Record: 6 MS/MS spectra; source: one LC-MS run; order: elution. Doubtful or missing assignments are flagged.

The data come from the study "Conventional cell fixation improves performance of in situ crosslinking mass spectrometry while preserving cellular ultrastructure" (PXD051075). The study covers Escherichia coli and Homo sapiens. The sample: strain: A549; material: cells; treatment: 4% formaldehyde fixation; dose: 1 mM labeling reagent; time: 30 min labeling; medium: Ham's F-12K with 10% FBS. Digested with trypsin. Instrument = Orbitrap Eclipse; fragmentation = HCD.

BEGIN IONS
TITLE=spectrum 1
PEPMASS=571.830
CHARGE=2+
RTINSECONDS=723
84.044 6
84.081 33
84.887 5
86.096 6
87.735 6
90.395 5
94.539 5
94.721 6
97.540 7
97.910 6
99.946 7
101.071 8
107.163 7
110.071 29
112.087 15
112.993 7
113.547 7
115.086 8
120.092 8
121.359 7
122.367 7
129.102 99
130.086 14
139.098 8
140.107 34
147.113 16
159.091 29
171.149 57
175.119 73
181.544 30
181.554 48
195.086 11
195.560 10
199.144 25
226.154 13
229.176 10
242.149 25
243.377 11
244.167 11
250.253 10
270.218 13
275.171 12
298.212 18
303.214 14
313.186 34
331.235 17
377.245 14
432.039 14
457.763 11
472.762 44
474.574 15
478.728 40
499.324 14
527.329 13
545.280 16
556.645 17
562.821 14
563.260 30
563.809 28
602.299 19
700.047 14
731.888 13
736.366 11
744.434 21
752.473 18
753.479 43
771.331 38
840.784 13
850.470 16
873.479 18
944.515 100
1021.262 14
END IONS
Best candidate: VVAEK(prop)QEKR [fair]; VVAEKQEK(prop)R [speculative]
Too few site-determining ions to place the modification firmly.
Peak assignments under the best match: immonium E-H2O 84.044, immonium K-NH3 84.081, immonium Q 101.071, immonium R-NH3 112.087, a2+ 171.149, y1+ 175.119, b2+ 199.144, y2+ 303.214, y7++ 472.762, prec-H2O++ 562.821, y5+ 744.434, y6+ 873.479, y7+ 944.515

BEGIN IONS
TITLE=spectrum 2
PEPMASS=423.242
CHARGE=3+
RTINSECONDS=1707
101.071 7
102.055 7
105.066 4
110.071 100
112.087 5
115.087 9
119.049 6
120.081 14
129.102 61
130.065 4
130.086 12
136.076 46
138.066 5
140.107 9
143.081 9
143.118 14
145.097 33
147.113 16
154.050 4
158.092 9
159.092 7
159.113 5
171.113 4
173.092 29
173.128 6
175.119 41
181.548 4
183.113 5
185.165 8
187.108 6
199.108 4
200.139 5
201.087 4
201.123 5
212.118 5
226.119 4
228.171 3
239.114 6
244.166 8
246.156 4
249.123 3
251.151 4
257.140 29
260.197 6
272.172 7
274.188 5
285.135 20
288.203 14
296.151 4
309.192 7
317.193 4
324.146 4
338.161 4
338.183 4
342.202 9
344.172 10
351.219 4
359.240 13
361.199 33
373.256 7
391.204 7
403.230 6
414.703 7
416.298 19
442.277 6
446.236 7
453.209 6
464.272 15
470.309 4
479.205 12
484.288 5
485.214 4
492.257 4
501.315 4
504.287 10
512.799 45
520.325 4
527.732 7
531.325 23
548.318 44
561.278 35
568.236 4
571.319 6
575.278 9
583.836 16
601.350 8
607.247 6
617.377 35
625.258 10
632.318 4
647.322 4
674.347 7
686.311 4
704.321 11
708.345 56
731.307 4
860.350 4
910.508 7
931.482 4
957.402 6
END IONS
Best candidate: TAAPSVRPEK(prop)R [good]
Peak assignments: immonium E 102.055, immonium R-NH3 112.087, a2+ 145.097, y1-NH3+ 158.092, b2+ 173.092, y1+ 175.119, b3-H2O+ 226.119, y8+++ 342.202, y2+ 359.240, b9-H2O++ 446.236, y7++ 464.272, y8-NH3++ 504.287, y8++ 512.799, y9++ 548.318, y10++ 583.836, y7-NH3+ 910.508

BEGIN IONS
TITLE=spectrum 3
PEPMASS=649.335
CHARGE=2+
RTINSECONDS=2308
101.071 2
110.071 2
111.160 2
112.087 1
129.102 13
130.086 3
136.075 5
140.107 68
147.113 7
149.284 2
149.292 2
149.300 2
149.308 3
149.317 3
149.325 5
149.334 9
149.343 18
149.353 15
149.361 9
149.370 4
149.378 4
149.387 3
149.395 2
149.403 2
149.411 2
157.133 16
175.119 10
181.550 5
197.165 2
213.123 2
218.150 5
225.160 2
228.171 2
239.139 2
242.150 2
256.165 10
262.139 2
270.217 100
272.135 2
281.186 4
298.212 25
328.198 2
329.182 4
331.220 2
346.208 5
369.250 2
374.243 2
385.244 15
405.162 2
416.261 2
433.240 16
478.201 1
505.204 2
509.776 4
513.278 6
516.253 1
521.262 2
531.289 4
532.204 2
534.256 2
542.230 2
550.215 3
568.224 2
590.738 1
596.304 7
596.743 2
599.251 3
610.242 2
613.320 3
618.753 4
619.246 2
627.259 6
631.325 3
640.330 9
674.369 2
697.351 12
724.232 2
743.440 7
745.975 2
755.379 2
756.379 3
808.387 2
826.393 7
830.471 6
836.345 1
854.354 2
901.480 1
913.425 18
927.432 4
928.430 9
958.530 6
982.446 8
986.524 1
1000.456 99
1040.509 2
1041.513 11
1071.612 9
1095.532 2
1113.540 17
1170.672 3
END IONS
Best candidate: K(prop)LSSETYSQAK [good]
Peak assignments: immonium Q 101.071, y1-H2O+ 129.102, y1-NH3+ 130.086, immonium Y 136.075, y1+ 147.113, a1+ 157.133, y2+ 218.150, a2+ 270.217, b2-NH3+ 281.186, b2+ 298.212, y3-H2O+ 328.198, y3-NH3+ 329.182, y3+ 346.208, b3+ 385.244, int(SSET) 405.162, y4+ 433.240, y5+ 596.304, prec-H2O++ 640.330, y6+ 697.351, y7-H2O+ 808.387, y7+ 826.393, y8+ 913.425, y9-H2O+ 982.446, y9+ 1000.456, y10-H2O+ 1095.532, y10+ 1113.540

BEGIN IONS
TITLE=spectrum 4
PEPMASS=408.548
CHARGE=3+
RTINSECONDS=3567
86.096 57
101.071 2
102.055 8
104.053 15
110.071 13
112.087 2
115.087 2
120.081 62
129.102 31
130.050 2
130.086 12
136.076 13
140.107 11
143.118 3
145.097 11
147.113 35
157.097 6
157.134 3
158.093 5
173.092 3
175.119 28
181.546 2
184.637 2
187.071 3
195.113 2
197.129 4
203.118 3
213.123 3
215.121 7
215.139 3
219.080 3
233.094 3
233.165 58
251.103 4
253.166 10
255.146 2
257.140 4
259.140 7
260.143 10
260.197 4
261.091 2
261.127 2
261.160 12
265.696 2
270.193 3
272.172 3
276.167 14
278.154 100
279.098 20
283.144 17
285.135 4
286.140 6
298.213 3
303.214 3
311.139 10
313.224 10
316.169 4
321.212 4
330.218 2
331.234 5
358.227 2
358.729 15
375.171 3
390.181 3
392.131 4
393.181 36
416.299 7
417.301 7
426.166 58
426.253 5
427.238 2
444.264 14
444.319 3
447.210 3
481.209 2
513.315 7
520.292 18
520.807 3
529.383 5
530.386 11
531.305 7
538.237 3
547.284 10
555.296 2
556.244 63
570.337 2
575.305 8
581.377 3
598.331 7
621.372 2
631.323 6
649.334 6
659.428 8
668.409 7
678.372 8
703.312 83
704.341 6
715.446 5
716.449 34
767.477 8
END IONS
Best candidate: KK(prop)MMEIMTR [tentative]; K(prop)KMMEIMTR [speculative]
Too few site-determining ions to place the modification firmly.
Peak assignments under the best match: immonium L/I 86.096, immonium E 102.055, immonium M 104.053, immonium R-NH3 112.087, y1-NH3+ 158.093, y1+ 175.119, y2-NH3+ 259.140, y2+ 276.167, b2+ 313.224, y5-H2O++ 316.169, y3-NH3+ 390.181, b3-H2O+ 426.253, b3-NH3+ 427.238, b3+ 444.264, y7-H2O++ 447.210, y4+ 520.292, b4+ 575.305, y5-H2O+ 631.323, y5+ 649.334, b5+ 704.341

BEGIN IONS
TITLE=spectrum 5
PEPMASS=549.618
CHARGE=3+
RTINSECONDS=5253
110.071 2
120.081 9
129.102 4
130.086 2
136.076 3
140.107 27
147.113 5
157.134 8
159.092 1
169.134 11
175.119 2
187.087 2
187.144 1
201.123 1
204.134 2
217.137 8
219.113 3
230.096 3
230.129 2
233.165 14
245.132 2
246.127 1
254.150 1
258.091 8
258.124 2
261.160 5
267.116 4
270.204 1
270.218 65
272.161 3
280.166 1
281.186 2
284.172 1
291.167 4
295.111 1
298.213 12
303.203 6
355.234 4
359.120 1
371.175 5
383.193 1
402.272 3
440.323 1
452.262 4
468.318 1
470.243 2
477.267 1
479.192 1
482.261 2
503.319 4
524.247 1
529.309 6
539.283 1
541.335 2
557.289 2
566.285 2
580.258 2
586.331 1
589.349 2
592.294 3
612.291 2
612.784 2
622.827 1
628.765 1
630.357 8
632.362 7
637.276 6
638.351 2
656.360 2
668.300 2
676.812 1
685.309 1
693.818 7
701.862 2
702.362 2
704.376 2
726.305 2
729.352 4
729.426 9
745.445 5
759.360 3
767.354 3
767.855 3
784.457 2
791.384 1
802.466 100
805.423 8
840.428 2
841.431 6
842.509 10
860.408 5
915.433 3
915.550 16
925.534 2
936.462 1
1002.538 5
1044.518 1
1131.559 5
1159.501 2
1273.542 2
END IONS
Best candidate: LMSAISK(prop)TFC(cam)PAHK [tentative]
Peak assignments: immonium H 110.071, immonium F 120.081, y1-H2O+ 129.102, y1-NH3+ 130.086, y1+ 147.113, a2+ 217.137, b2+ 245.132, y2+ 284.172, y4+ 452.262, y9++ 566.285, y5+ 612.291, y10++ 622.827, y12++ 701.862, y12++ 13C 702.362, y6+ 759.360, y7+ 860.408, y9+ 1131.559

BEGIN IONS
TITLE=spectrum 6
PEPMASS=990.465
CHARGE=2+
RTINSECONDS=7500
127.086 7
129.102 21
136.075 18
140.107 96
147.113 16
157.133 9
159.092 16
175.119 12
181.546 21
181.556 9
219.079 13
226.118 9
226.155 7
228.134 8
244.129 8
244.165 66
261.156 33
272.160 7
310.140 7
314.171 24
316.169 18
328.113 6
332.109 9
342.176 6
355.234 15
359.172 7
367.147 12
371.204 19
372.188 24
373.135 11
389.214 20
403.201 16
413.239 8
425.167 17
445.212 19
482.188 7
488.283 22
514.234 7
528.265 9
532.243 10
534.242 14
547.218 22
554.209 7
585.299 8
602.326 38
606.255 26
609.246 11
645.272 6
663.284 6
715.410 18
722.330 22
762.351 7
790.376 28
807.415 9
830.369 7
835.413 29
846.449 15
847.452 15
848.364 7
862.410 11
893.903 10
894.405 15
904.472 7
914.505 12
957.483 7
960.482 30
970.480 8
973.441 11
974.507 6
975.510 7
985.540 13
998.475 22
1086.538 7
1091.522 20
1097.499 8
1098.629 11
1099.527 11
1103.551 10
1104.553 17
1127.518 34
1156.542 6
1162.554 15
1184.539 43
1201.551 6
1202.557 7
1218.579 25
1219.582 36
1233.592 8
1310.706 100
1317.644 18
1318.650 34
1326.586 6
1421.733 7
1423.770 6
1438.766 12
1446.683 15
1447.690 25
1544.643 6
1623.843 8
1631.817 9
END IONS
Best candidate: MSMK(prop)EVDEQMLNVQNK [good]
Peak assignments: y1-H2O+ 129.102, y1+ 147.113, b2+ 219.079, y2-NH3+ 244.129, y2+ 261.156, b3-H2O+ 332.109, int(NVQ) 342.176, int(MLN) 359.172, y3-H2O+ 371.204, y3-NH3+ 372.188, int(DEQ) 373.135, y3+ 389.214, int(SMK(prop)) 403.201, int(K(prop)EV) 413.239, int(MK(prop)E) 445.212, y4+ 488.283, int(K(prop)EVD) 528.265, int(SMK(prop)E) 532.243, b4+ 534.242, y5-NH3+ 585.299, y5+ 602.326, b5-H2O+ 645.272, b5+ 663.284, y6+ 715.410, b6+ 762.351, y7+ 846.449, y7+ 13C 847.452, y8-NH3+ 957.483, y8+ 974.507, y8+ 13C 975.510, y9+ 1103.551, y10-NH3+ 1201.551, y10-NH3+ 13C 1202.557, y10+ 1218.579, y10+ 13C 1219.582, y11+ 1317.644, y12+ 1446.683, y12+ 13C 1447.690